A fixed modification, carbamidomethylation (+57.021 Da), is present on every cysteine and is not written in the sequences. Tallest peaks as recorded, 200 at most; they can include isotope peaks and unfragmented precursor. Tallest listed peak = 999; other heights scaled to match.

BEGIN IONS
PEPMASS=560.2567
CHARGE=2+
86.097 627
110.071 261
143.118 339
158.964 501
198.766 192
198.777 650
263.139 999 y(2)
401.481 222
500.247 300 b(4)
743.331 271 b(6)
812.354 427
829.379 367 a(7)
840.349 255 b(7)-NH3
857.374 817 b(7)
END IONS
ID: VREDENNPF [85%] / anything else [15%]
Bond coverage: 3 of 8
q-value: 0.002
Stretches of unproven order: V1-D4, E5-N6, P8-F9

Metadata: Enzyme: trypsin.